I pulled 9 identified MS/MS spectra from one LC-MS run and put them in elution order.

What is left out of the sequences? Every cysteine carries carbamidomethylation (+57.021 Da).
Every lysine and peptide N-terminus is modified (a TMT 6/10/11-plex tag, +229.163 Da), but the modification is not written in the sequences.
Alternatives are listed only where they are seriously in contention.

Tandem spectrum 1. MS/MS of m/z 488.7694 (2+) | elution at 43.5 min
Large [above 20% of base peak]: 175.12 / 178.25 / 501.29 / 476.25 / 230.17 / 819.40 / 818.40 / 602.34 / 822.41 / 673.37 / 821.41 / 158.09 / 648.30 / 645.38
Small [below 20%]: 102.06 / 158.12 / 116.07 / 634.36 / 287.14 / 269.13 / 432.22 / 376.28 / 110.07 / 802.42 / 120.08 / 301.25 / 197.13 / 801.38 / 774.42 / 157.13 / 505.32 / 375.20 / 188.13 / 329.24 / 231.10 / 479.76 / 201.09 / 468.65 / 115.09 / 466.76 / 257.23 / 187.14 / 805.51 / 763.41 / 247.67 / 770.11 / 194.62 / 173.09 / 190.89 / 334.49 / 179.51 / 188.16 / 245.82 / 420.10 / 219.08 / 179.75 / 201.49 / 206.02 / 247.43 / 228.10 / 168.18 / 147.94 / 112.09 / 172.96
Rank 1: VGDTAER (prob. 0.95)
Measured neutral mass: 975.524 Da
What each peak is: 102.06 is E immonium, 112.09 is R-NH3 immonium, 158.09 is y1-NH3, 175.12 is y1, 230.17 is cleaved tag, 287.14 is y2-NH3, 301.25 is a1, 329.24 is b1, 375.20 is y3, 476.25 is y4, 479.76 is precursor-H2O^2, 501.29 is b3, 602.34 is b4, 645.38 is a5, 648.30 is y6, 673.37 is b5, 774.42 is a6, 802.42 is b6

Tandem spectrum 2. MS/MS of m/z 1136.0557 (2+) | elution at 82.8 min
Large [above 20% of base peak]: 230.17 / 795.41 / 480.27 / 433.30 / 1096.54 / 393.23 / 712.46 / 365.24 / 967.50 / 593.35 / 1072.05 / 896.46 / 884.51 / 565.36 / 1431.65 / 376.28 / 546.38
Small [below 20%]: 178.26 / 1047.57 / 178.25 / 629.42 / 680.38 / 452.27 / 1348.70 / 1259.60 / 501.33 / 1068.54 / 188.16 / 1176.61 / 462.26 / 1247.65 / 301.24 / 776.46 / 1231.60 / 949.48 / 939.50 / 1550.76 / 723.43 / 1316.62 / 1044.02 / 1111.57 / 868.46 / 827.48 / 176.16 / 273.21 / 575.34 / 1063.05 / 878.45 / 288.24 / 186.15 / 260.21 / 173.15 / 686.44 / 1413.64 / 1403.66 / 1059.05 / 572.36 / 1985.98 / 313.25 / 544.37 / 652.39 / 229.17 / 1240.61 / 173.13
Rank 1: YSISDTAEYGDM[Oxidation]M[Oxidation]IGK (prob. 0.99)
Measured neutral mass: 2270.097 Da
What each peak is: 230.17 is cleaved tag, 365.24 is a1, 376.28 is y1, 393.23 is b1, 433.30 is y2, 452.27 is a2, 462.26 is b2-H2O, 480.27 is b2, 546.38 is y3, 565.36 is a3, 575.34 is b3-H2O, 593.35 is b3, 629.42 is y4-CH4SO, 652.39 is a4, 680.38 is b4, 776.46 is y5-CH4SO, 795.41 is b5, 868.46 is a6, 878.45 is b6-H2O, 896.46 is b6, 939.50 is a7, 949.48 is b7-H2O, 967.50 is b7, 1068.54 is a8, 1096.54 is b8, 1111.57 is y8-CH4SO, 1231.60 is a9, 1240.61 is y9-CH4SO, 1259.60 is b9, 1316.62 is b10, 1403.66 is a11, 1413.64 is b11-H2O, 1431.65 is b11

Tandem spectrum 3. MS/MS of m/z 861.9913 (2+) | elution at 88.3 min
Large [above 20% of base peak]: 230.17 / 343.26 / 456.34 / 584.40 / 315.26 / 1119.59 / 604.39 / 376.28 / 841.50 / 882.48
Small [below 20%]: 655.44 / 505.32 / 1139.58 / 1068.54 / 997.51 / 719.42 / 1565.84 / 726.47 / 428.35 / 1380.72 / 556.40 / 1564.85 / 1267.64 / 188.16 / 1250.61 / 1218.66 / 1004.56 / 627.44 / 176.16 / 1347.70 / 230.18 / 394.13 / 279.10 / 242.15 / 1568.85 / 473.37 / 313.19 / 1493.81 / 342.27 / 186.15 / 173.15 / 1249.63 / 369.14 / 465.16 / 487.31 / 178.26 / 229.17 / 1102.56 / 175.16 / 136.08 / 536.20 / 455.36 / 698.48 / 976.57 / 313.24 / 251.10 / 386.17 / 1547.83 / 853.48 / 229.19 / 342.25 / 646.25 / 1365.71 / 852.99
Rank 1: LIQAADYDVEK (prob. 0.99)
Measured neutral mass: 1721.968 Da
What each peak is: 136.08 is Y immonium, 230.17 is cleaved tag, 242.15 is internal IQ, 251.10 is internal DY-CO, 279.10 is internal DY, 313.19 is internal IQA, 315.26 is a1, 343.26 is b1, 376.28 is y1, 386.17 is internal QAAD, 394.13 is internal DYD, 428.35 is a2, 456.34 is b2, 465.16 is internal ADYD, 487.31 is y2-H2O, 505.32 is y2, 556.40 is a3, 584.40 is b3, 604.39 is y3, 627.44 is a4, 655.44 is b4, 698.48 is a5, 719.42 is y4, 726.47 is b5, 841.50 is b6, 852.99 is precursor-H2O^2, 853.48 is precursor-NH3^2, 882.48 is y5, 976.57 is a7, 997.51 is y6, 1004.56 is b7, 1068.54 is y7, 1102.56 is b8-NH3, 1119.59 is b8, 1139.58 is y8, 1218.66 is b9, 1249.63 is y9-H2O, 1250.61 is y9-NH3, 1267.64 is y9, 1347.70 is b10, 1380.72 is y10

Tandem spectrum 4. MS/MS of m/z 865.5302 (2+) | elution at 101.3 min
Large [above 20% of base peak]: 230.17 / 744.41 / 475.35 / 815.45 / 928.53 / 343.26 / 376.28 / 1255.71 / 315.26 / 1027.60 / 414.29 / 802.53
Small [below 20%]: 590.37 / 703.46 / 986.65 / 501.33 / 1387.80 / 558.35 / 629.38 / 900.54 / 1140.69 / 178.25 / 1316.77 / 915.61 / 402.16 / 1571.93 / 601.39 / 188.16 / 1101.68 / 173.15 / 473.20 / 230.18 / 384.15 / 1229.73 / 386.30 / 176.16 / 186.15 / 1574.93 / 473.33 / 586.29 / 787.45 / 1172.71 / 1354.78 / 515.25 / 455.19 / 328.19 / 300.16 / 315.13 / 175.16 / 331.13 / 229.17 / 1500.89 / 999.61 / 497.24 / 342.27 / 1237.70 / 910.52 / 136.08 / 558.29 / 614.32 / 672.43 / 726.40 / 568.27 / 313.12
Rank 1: IASGADAIVLDVK (prob. 0.99)
Measured neutral mass: 1729.046 Da
What each peak is: 230.17 is cleaved tag, 300.16 is internal DAI, 315.13 is internal GADA, 315.26 is a1, 328.19 is internal VLD, 331.13 is internal SGAD, 343.26 is b1, 376.28 is y1, 386.30 is a2, 414.29 is b2, 473.33 is a3, 475.35 is y2, 501.33 is b3, 558.35 is b4, 590.37 is y3, 601.39 is a5, 629.38 is b5, 703.46 is y4, 726.40 is b6-H2O, 744.41 is b6, 787.45 is a7, 802.53 is y5, 815.45 is b7, 900.54 is a8, 910.52 is b8-H2O, 915.61 is y6, 928.53 is b8, 986.65 is y7, 999.61 is a9, 1027.60 is b9, 1101.68 is y8, 1140.69 is b10, 1172.71 is y9, 1229.73 is y10, 1237.70 is b11-H2O, 1255.71 is b11, 1316.77 is y11, 1354.78 is b12, 1387.80 is y12

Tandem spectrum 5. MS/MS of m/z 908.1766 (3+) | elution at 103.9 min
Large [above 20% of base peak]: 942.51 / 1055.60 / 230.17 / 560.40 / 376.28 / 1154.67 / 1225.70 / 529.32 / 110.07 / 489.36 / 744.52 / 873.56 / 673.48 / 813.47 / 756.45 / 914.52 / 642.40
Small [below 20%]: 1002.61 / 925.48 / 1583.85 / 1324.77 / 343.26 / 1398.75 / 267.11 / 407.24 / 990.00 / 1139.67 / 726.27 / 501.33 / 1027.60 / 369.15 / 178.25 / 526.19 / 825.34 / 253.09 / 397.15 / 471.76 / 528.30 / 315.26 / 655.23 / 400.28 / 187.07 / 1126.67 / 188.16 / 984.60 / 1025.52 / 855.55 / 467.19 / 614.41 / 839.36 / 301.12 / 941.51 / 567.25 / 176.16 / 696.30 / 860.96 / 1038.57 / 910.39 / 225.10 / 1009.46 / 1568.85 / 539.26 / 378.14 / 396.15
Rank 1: LGELNGELVAVGSDHEEALALK (prob. 0.99)
Measured neutral mass: 2721.508 Da
What each peak is: 110.07 is H immonium, 187.07 is internal GE, 225.10 is internal DH-CO, 230.17 is cleaved tag, 253.09 is internal DH, 267.11 is internal HE, 301.12 is internal NGE, 315.26 is a1, 343.26 is b1, 376.28 is y1, 378.14 is internal HEE-H2O, 396.15 is internal HEE, 397.15 is internal GSDH, 400.28 is b2, 467.19 is internal HEEA, 489.36 is y2, 501.33 is a3, 529.32 is b3, 560.40 is y3, 614.41 is a4, 642.40 is b4, 673.48 is y4, 744.52 is y5, 756.45 is b5, 813.47 is b6, 855.55 is y6-H2O, 860.96 is b15^2, 873.56 is y6, 914.52 is a7, 925.48 is b16^2, 942.51 is b7, 984.60 is y7-H2O, 990.00 is b17^2, 1002.61 is y7, 1025.52 is b18^2, 1027.60 is a8, 1038.57 is b8-NH3, 1055.60 is b8, 1126.67 is a9, 1139.67 is y8, 1154.67 is b9, 1225.70 is b10, 1324.77 is b11, 1398.75 is y11, 1568.85 is y13, 1583.85 is b14

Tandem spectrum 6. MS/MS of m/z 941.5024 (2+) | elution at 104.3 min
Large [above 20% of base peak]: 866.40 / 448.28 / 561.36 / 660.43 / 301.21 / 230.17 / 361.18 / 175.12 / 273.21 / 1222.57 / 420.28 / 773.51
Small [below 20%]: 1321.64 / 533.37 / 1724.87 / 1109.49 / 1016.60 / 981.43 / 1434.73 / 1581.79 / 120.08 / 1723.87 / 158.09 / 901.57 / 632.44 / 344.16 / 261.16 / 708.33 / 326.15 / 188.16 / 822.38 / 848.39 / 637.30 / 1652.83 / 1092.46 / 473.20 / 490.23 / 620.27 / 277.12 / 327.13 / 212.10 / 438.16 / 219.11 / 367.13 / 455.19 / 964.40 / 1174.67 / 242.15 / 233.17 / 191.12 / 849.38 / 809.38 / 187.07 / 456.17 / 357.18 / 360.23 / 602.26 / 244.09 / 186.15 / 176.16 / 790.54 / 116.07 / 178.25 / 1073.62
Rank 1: AFLVLQDGTAFEGER (prob. 0.99)
Measured neutral mass: 1880.990 Da
What each peak is: 120.08 is F immonium, 158.09 is y1-NH3, 175.12 is y1, 187.07 is internal EG, 191.12 is internal AF-CO, 219.11 is internal AF, 230.17 is cleaved tag, 233.17 is internal FL-CO, 242.15 is internal LQ, 244.09 is internal QD, 261.16 is internal FL, 273.21 is a1, 277.12 is internal FE, 301.21 is b1, 344.16 is y3-NH3, 357.18 is internal LQD, 360.23 is internal FLV, 361.18 is y3, 420.28 is a2, 448.28 is b2, 473.20 is y4-NH3, 490.23 is y4, 533.37 is a3, 561.36 is b3, 620.27 is y5-NH3, 632.44 is a4, 637.30 is y5, 660.43 is b4, 708.33 is y6, 773.51 is b5, 809.38 is y7, 848.39 is y8-H2O, 849.38 is y8-NH3, 866.40 is y8, 901.57 is b6, 964.40 is y9-NH3, 981.43 is y9, 1016.60 is b7, 1073.62 is b8, 1092.46 is y10-NH3, 1109.49 is y10, 1174.67 is b9, 1222.57 is y11, 1321.64 is y12, 1434.73 is y13, 1581.79 is y14

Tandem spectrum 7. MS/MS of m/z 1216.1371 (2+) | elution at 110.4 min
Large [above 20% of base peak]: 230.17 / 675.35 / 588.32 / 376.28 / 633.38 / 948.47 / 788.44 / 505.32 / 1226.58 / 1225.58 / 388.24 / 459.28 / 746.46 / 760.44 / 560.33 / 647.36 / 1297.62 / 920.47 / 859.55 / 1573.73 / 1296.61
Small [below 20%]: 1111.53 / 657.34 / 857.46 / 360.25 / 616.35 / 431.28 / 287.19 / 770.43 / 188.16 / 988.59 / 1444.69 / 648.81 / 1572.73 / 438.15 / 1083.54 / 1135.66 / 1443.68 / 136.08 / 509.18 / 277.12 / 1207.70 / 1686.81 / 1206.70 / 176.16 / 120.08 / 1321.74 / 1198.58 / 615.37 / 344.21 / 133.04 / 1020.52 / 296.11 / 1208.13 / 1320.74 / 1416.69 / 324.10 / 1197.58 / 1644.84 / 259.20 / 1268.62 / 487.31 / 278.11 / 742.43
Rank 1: GTAESICYNAFELIQEK (prob. 0.99)
Measured neutral mass: 2430.260 Da
What each peak is: 120.08 is F immonium, 133.04 is C(cam) immonium, 136.08 is Y immonium, 230.17 is cleaved tag, 259.20 is a1, 277.12 is internal FE, 278.11 is internal YN, 287.19 is b1, 296.11 is internal CY-CO, 324.10 is internal CY, 360.25 is a2, 376.28 is y1, 388.24 is b2, 431.28 is a3, 438.15 is internal CYN, 459.28 is b3, 487.31 is y2-H2O, 505.32 is y2, 509.18 is internal CYNA, 560.33 is a4, 588.32 is b4, 615.37 is y3-H2O, 616.35 is y3-NH3, 633.38 is y3, 647.36 is a5, 657.34 is b5-H2O, 675.35 is b5, 746.46 is y4, 760.44 is a6, 770.43 is b6-H2O, 788.44 is b6, 859.55 is y5, 920.47 is a7, 948.47 is b7, 988.59 is y6, 1083.54 is a8, 1111.53 is b8, 1135.66 is y7, 1197.58 is a9, 1198.58 is a9 isotope, 1206.70 is y8, 1207.70 is y8 isotope, 1225.58 is b9, 1226.58 is b9 isotope, 1268.62 is a10, 1296.61 is b10, 1297.62 is b10 isotope, 1320.74 is y9, 1321.74 is y9 isotope, 1443.68 is b11, 1444.69 is b11 isotope, 1572.73 is b12, 1573.73 is b12 isotope

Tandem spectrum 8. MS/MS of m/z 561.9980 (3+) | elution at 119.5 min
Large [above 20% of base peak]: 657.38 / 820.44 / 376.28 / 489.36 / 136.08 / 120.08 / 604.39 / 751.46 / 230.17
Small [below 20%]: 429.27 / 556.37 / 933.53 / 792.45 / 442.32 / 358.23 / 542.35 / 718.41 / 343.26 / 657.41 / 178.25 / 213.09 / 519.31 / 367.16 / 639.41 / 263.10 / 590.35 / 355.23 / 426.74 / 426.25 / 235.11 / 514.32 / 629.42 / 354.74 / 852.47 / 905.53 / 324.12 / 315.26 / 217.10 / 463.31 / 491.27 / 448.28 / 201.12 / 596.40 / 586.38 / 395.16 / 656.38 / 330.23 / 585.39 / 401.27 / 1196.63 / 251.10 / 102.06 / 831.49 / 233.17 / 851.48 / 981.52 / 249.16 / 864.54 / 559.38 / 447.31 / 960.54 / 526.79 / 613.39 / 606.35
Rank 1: QALDYLFDLK (prob. 0.99)
Measured neutral mass: 1682.972 Da
What each peak is: 120.08 is F immonium, 136.08 is Y immonium, 230.17 is cleaved tag, 235.11 is internal FD-CO, 263.10 is internal FD, 330.23 is a1, 358.23 is b1, 376.28 is y1, 401.27 is a2, 429.27 is b2, 489.36 is y2, 542.35 is b3, 586.38 is y3-H2O, 604.39 is y3, 657.38 is b4, 751.46 is y4, 792.45 is a5, 820.44 is b5, 864.54 is y5, 905.53 is a6, 933.53 is b6

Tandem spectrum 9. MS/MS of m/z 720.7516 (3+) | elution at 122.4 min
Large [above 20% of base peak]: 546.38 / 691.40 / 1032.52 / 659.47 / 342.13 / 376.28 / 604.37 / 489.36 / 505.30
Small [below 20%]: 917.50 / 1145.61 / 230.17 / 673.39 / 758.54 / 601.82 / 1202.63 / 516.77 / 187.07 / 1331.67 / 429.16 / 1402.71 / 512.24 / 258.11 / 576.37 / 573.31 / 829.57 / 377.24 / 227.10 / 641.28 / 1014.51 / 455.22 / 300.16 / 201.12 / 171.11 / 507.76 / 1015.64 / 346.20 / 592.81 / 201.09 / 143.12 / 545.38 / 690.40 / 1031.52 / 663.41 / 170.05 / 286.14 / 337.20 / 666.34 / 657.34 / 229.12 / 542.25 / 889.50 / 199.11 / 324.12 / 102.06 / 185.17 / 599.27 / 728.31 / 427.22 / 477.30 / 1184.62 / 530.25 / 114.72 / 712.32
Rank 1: FQVSPEDLGEAVLGLK (prob. 0.99)
Measured neutral mass: 2159.233 Da
What each peak is: 102.06 is E immonium, 143.12 is internal LG-CO, 171.11 is internal LG, 187.07 is internal GE, 199.11 is internal PE-CO, 201.09 is internal EA, 201.12 is internal DL-CO, 227.10 is internal PE, 229.12 is internal DL, 230.17 is cleaved tag, 258.11 is internal GEA, 286.14 is internal DLG, 300.16 is internal LGE, 324.12 is internal PED-H2O, 342.13 is internal PED, 376.28 is y1, 377.24 is b1, 429.16 is internal SPED, 455.22 is internal PEDL, 477.30 is a2, 489.36 is y2, 505.30 is b2, 512.24 is internal PEDLG, 546.38 is y3, 576.37 is a3, 604.37 is b3, 641.28 is internal PEDLGE, 659.47 is y4, 663.41 is a4, 673.39 is b4-H2O, 691.40 is b4, 758.54 is y5, 829.57 is y6, 889.50 is a6, 917.50 is b6, 1014.51 is b7-H2O, 1015.64 is y8, 1032.52 is b7, 1145.61 is b8, 1184.62 is b9-H2O, 1202.63 is b9, 1331.67 is b10, 1402.71 is b11

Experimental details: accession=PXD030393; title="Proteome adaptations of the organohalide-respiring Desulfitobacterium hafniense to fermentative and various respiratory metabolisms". The sample was prepared from Desulfitobacterium hafniense DCB-2. The enzyme used for digestion was trypsin. Spectra from Orbitrap Fusion Lumos, fragmentation method HCD.